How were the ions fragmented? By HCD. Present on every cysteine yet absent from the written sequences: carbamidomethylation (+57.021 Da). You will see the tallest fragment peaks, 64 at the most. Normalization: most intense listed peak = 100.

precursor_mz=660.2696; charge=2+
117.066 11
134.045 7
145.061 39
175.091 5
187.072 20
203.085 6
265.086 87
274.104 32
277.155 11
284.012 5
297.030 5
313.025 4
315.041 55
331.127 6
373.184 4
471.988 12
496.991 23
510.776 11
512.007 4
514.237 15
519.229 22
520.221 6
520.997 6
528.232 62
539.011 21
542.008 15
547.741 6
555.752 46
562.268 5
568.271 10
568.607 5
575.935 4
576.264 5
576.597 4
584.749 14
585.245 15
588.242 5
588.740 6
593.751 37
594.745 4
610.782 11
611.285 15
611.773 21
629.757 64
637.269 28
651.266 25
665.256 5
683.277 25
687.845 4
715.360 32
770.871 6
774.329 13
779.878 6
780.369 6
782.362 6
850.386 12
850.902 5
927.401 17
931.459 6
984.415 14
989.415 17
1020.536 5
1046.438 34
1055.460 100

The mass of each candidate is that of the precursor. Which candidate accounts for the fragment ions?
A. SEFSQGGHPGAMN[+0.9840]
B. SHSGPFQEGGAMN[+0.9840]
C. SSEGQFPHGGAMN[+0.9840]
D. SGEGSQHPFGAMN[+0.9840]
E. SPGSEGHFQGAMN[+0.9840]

D. Looking at matched b and y ions, we get 7 for A, 7 for B, 7 for C, 16 for D and 7 for E.

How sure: very strong, 99%
Matched peaks: a2 at 117.066; y1 at 134.045; b2 at 145.061; internal AM-CO at 175.091; internal GE at 187.072; internal AM at 203.085; y2 at 265.086; b3 at 274.104; b4 at 331.127; b11-H2O 2+ at 519.229; b11 2+ at 528.232; b12-H2O 2+ at 584.749; b12-NH3 2+ at 585.245; y11 2+ at 588.242; y11 2+ 13C at 588.740; b12 2+ at 593.751; y6 at 637.269; parent-H2O 2+ at 651.266; b7-H2O at 665.256; b7 at 683.277; y7 at 774.329; b9 at 927.401; b10 at 984.415; y9 at 989.415; y10 at 1046.438; b11 at 1055.460